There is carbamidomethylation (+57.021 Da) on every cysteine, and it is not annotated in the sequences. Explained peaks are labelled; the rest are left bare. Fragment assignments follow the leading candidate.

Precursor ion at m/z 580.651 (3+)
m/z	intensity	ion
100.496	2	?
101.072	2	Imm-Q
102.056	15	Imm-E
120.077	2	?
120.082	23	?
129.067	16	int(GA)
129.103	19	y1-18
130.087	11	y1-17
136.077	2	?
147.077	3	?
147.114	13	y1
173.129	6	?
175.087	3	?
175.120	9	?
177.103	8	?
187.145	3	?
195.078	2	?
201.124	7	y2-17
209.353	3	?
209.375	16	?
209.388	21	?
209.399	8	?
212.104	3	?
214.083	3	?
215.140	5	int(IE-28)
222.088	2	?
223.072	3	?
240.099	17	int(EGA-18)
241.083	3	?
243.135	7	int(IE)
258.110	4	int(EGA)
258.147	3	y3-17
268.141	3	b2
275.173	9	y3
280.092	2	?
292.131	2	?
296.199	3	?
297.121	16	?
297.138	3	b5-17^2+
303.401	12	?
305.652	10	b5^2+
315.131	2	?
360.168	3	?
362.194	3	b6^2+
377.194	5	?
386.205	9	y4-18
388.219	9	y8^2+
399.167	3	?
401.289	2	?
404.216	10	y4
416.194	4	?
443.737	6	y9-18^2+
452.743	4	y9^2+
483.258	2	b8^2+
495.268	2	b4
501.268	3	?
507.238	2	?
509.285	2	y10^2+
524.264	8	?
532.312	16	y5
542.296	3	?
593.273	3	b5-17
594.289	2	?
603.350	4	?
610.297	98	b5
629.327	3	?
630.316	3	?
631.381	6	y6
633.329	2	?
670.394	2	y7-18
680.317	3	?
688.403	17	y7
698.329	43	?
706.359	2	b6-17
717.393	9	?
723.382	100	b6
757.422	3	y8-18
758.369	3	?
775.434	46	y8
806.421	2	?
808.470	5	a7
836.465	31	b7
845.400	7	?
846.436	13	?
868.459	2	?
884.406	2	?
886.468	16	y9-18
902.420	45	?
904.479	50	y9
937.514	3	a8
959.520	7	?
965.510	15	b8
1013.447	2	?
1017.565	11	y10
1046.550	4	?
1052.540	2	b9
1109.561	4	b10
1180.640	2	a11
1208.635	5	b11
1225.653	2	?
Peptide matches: {"(pyro)-QRINDLIESGVKEGAK": 0.99}
Molecular formula: C74H126N22O26
Calculated monoisotopic mass: 1738.9214 Da
Matched intensity: 64%
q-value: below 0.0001
Residues the ladder does not order: Q1-R2, I3-N4, G14-A15
Likely also present: LSIENSDLLR (2+, m/z 580.32): y1 175.120, y3 401.289, y5 603.350, y6 717.393, y7 846.436, y8 959.520, y9 1046.550

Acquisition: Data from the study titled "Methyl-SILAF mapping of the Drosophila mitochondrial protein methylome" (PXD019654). Sample: Drosophila melanogaster. Cleaved with trypsin. Fragmentation was carried out by HCD.